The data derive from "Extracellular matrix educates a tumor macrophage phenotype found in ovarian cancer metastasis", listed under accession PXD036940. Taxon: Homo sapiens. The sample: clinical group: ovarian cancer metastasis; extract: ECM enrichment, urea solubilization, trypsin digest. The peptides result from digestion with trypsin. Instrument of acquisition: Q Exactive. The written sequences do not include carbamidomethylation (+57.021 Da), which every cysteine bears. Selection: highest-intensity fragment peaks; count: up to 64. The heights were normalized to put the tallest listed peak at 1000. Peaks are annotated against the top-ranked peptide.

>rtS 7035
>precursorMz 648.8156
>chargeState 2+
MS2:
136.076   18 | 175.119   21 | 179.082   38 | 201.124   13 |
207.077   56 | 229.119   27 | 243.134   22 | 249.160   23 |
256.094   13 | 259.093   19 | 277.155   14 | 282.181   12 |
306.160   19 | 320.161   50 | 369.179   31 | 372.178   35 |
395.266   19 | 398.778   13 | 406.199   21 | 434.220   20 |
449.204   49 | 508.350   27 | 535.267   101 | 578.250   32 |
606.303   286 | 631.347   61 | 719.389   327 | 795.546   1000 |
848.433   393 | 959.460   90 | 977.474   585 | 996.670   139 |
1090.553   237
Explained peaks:
- 136.076: immonium Y
- 175.119: y1
- 179.082: a1
- 207.077: b1
- 243.134: int. LE
- 259.093: int. EE
- 306.160: y2
- 320.161: b2
- 372.178: int. LEE
- 434.220: y3
- 449.204: b3
- 535.267: y4
- 578.250: b4
- 606.303: y5
- 719.389: y6
- 848.433: y7
- 959.460: y8-H2O
- 977.474: y8
- 1090.553: y9
Leading candidate: [+43.0058]-YLEEIATQMR [strong, 85%]
PTMs: carbamylation on the N-terminus
Elemental formula: C55H89N15O19S
Mass error: -1.0 ppm
Backbone bonds with an ion: 9 of 9
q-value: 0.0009
Protein match: ATP-dependent 6-phosphofructokinase, platelet type (PFKP, Q01813)
Location: 487-496
Protein's organism: Homo sapiens
Measured neutral mass: 1295.617 Da
Order taken from the database: none